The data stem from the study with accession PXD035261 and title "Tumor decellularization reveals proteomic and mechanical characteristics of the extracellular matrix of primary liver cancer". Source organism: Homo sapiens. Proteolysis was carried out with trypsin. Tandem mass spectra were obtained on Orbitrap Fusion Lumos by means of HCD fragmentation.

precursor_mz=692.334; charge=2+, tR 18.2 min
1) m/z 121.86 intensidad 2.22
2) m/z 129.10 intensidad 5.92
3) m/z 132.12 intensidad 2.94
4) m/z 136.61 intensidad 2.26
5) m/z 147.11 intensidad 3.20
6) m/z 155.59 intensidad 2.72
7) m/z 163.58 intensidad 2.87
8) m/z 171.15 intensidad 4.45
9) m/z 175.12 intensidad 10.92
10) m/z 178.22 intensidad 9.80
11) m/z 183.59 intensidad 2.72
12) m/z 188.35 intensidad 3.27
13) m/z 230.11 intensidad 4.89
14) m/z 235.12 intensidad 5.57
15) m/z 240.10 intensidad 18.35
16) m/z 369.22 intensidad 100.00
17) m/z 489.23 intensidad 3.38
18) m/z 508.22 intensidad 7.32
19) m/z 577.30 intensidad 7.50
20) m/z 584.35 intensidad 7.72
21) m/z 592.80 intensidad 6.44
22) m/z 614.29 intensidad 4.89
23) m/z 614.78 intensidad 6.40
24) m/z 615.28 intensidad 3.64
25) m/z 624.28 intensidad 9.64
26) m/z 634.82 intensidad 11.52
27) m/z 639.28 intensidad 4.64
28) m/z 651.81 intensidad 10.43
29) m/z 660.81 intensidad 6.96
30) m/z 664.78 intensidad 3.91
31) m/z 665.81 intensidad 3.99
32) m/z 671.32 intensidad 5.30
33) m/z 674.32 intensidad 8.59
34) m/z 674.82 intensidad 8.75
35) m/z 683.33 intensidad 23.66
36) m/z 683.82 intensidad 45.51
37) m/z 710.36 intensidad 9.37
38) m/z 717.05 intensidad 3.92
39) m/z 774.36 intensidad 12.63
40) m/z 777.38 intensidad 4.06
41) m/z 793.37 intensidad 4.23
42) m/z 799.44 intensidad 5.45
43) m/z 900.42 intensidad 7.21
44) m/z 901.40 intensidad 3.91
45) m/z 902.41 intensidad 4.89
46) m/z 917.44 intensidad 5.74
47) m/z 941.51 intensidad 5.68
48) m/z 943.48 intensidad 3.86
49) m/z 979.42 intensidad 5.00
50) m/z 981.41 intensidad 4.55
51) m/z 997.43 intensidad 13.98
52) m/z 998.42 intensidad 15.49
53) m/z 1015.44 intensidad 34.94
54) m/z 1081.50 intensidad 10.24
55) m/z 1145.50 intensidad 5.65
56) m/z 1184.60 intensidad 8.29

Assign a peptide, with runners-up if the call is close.
DDRVEERDPPR [confident, 98%]

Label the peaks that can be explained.
y1+ at 175.12, y3+ at 369.22, b8++ at 508.22, y9++ at 577.30, b5+ at 615.28, y10++ at 634.82, prec-H2O++ at 683.33, prec-NH3++ at 683.82, b7+ at 900.42, b8-H2O+ at 997.43, b8-NH3+ at 998.42, b8+ at 1015.44

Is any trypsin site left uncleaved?
The number of missed sites is 2: after R3 and R7.

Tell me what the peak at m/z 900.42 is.
m/z 900.42 is labelled b7+, which refers to the first 7 residues (DDRVEER), charge 1+.

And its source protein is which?
Eukaryotic translation initiation factor 3 subunit A (EIF3A, Q14152), residues 1318 to 1328.